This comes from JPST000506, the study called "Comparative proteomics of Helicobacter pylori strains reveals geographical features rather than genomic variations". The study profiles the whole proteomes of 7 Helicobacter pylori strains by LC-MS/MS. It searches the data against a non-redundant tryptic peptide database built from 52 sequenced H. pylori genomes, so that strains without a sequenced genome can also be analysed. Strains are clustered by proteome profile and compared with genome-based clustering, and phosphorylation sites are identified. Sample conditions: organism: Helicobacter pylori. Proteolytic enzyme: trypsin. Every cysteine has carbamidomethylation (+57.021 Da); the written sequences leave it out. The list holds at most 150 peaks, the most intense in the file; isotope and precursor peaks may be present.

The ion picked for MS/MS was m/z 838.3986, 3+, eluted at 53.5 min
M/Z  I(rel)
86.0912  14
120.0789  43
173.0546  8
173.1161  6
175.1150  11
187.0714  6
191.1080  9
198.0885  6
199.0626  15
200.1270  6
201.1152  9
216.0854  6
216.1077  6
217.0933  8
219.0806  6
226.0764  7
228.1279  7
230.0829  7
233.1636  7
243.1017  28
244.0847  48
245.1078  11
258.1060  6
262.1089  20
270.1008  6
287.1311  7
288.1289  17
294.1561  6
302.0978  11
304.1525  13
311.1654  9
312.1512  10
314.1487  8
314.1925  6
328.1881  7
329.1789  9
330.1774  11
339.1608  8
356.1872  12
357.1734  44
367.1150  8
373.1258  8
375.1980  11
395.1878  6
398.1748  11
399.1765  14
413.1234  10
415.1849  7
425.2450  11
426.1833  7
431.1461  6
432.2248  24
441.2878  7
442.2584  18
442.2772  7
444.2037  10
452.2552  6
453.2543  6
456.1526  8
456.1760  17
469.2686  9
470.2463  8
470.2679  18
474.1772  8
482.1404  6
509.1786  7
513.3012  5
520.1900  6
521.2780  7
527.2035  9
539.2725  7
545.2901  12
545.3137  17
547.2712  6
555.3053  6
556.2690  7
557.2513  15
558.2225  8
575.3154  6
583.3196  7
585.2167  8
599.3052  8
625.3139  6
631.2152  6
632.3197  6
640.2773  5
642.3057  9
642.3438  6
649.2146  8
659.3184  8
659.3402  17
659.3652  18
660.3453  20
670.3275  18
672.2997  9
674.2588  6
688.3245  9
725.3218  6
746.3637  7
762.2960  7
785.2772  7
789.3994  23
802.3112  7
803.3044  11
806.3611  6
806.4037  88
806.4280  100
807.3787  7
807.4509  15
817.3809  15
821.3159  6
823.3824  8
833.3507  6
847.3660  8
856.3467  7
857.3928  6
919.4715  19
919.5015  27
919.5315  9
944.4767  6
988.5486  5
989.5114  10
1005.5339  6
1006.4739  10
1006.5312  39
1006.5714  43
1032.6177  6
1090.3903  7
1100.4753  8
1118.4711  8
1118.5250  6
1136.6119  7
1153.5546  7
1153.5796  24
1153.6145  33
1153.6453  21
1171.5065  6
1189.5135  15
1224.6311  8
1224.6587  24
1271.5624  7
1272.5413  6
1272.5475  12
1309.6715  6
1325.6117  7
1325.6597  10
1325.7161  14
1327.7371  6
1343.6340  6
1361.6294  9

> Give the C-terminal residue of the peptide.
Arginine, written R.

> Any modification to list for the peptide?
Yes. The peptide carries the following: deamidation on N1.

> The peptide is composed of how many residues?
23 residues.

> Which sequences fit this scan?
1. N(deam)GALISMENGEATAFSLFNIQER (98%)

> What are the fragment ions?
y3 (432.2248), y4 (545.3137), y5 (659.3402), y5²⁺ (330.1774), y6 (806.4037), y7 (919.5015), y8 (1006.5312), y9 (1153.6145), y10 (1224.6311), y11 (1325.6597), b2 (173.0546), b4 (357.1734), b5 (470.2679), b7 (688.3245), b8 (817.3809), y2-NH3 (287.1311), y6-NH3 (789.3994), y8-NH3 (989.5114), b4-H2O (339.1608), b5-H2O (452.2552), b6-H2O (539.2725), b7-H2O (670.3275), b11-NH3 (1100.4753), b12-NH3 (1171.5065), b13-H2O (1271.5624), b13-NH3 (1272.5475), a4 (329.1789), int GEA (258.1060), immonium F (120.0789)